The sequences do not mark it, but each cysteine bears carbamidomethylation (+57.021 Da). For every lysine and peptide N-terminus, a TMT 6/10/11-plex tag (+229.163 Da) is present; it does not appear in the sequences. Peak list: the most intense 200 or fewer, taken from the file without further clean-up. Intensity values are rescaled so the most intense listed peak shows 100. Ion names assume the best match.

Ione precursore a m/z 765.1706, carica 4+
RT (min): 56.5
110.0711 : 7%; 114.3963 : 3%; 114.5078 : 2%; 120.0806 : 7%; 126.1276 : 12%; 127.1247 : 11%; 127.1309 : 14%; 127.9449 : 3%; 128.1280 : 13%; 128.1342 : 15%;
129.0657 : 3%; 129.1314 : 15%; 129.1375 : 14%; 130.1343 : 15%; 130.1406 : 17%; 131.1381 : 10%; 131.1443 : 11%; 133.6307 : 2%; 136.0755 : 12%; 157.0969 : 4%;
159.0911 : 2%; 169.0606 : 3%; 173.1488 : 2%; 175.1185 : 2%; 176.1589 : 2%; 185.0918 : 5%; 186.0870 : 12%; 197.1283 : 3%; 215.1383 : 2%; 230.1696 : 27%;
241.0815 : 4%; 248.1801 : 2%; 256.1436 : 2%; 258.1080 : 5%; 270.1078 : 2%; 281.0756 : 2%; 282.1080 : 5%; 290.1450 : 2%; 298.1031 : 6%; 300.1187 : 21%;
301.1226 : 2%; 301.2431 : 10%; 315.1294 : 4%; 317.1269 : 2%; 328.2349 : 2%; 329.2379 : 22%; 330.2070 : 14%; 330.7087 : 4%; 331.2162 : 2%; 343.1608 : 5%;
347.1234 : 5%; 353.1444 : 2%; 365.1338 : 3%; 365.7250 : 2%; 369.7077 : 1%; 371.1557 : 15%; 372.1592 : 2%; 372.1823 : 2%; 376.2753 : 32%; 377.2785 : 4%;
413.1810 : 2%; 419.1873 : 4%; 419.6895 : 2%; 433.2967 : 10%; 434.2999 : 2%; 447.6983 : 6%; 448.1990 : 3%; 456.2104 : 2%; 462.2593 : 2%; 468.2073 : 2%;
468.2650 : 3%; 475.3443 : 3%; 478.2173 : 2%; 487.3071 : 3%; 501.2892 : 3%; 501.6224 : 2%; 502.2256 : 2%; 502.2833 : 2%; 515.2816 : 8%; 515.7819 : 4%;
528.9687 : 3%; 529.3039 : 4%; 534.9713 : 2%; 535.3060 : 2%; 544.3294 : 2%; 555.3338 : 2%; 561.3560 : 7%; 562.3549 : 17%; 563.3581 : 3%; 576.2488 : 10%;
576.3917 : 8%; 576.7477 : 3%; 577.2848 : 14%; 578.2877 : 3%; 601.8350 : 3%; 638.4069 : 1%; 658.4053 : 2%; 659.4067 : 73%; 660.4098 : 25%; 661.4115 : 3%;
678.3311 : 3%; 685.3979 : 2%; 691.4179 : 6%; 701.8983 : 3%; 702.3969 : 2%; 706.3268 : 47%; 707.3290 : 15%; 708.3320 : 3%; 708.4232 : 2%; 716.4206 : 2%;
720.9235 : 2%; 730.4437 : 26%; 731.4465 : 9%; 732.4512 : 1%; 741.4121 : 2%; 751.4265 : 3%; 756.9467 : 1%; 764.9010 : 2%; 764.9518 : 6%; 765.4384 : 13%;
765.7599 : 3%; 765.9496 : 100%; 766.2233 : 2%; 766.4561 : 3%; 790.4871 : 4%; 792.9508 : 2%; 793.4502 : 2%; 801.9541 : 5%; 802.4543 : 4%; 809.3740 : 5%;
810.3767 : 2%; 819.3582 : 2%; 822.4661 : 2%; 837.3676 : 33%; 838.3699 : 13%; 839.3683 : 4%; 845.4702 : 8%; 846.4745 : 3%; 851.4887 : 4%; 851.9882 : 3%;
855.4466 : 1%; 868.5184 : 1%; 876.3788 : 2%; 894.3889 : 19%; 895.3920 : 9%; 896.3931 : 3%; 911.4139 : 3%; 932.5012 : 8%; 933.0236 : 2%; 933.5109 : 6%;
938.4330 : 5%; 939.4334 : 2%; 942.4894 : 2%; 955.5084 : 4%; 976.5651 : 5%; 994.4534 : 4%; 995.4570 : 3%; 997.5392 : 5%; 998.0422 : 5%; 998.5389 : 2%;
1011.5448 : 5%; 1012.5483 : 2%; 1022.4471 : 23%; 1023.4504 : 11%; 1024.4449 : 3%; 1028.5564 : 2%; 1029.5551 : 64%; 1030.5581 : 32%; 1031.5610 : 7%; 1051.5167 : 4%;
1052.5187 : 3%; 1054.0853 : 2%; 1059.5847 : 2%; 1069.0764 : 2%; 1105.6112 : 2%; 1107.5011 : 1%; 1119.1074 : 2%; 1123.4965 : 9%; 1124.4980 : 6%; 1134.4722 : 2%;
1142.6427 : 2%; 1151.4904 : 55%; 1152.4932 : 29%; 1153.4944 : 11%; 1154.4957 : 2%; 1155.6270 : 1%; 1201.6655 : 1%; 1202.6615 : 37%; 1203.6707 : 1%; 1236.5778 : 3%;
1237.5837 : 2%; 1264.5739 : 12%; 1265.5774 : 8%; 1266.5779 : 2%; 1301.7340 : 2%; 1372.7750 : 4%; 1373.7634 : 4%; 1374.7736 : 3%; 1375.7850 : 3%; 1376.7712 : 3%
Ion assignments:
- y1, 376.2753
- y2, 433.2967
- y3, 561.3560
- y4, 708.4232
- y5, 822.4661
- b3(2+), 256.1436
- b6(2+), 369.7077
- b10(2+), 701.8983
- b10(3+), 468.2650
- b11(2+), 751.4265
- b11(3+), 501.2892
- b12(2+), 801.9541
- b12(3+), 534.9713
- b13(2+), 851.4887
- b14(2+), 933.0236
- b15(2+), 997.5392
- b16(2+), 1054.0853
- y3-17, 544.3294
- b12-18(2+), 792.9508
- H immonium, 110.0711
- F immonium, 120.0806
- Y immonium, 136.0755
- tag ion, 230.1696
- reporter, 126.1276
- reporter, 127.1247
- reporter, 127.1309
- reporter, 128.1280
- reporter, 128.1342
- reporter, 129.1314
- reporter, 129.1375
- reporter, 130.1343
- reporter, 130.1406
- reporter, 131.1381
- reporter, 131.1443
- y1+i, 377.2785
- y2+i, 434.2999
- b11(3+)+i, 501.6224
- b12(3+)+i, 535.3060
- b10(2+)+i, 702.3969
- b12-18(2+)+i, 793.4502
- b12(2+)+i, 802.4543
- b13(2+)+i, 851.9882
- b15(2+)+i, 998.0422
- b15(2+)+2i, 998.5389
Candidate sequences:
- SHGGLGGSYKVTVYELENFQGK - 90%
Modified residues: only the fixed ones; Molecular formula: C130[13C]12H220N31[15N]3O40; Calculated monoisotopic mass: 3056.6540 Da; Matched intensity: 21%; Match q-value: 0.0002; Taxon: Mus musculus; Observed mass: 3056.653 Da; Residues the ladder does not order: S1-G3, G4-G6, G7-K10
Probably co-isolated: TMDEMGQEIPSDAPWK, 3+, precursor 765.05. Ions: b2 462.2593, y2 562.3549, b3 577.2848, y3 659.4067, b4 706.3268, y4 730.4437, b5 837.3676, y5 845.4702, b6 894.3889, y6 932.5012, b7 1022.4471, y7 1029.5551, y8 1142.6427, b8 1151.4904, b9 1264.5739

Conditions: Sample source (organism): Mus musculus. Sample details: strain: C57BL/6N; sex: male and female mixed in TMT set. Cleaved with trypsin. Measured on Orbitrap Exploris 240 (HCD).